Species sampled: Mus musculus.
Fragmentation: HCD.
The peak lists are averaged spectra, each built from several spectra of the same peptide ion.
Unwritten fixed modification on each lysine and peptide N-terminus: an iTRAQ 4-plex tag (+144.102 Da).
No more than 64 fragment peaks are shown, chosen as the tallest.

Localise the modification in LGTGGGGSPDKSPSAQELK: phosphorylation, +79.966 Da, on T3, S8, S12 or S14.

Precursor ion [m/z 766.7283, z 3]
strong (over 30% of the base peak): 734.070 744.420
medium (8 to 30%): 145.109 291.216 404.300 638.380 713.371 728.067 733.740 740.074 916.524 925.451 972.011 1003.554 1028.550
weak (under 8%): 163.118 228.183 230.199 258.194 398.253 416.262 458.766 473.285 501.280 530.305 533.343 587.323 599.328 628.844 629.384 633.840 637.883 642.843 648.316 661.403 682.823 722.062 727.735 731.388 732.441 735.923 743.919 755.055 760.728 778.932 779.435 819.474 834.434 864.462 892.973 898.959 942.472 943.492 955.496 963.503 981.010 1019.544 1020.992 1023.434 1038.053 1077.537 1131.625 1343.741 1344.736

Site: S8. Peptide: LGTGGGGS(+79.97)PDKSPSAQELK. Modification at S8 explains y9++ at 638.380, y11++ at 744.420 and y8 at 1003.554; modification at S12 does not. Ion evidence (b3 at 416.262, b4 at 473.285 and b6 at 587.323) fits S8, not T3. Looking at y9++ at 638.380, y11++ at 744.420 and y7 at 916.524, the match is with S8, not with S14.

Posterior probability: 99%
Identified fragments: 734.070: parent-H3PO4+++, 744.420: y11++, 713.371: b8-H3PO4, 638.380: y9++, 916.524: y7, 972.011: y18-H3PO4++, 291.216: y1, 404.300: y2, 145.109: tag ion, 1003.554: y8, 925.451: b10-H3PO4, 642.843: b12-H3PO4++, 599.328: b11-H3PO4++, 892.973: y16-H3PO4++, 258.194: b1, 682.823: b12-H2O++, 230.199: a1, 760.728: parent-H2O+++, 898.959: b17-H3PO4++, 1023.434: b10, 398.253: b3-H2O, 648.316: b11++, 416.262: b3, 533.343: y3, 864.462: y15-H3PO4++, 732.441: y5, 587.323: b6, 943.492: y17-H3PO4++, 473.285: b4, 661.403: y4, 530.305: b5, 819.474: y6, 458.766: y7++, 834.434: b16-H3PO4++, 779.435: y12-H3PO4++ iso1, 1020.992: y18++, 778.932: y12-H3PO4++, 955.496: b18-H3PO4++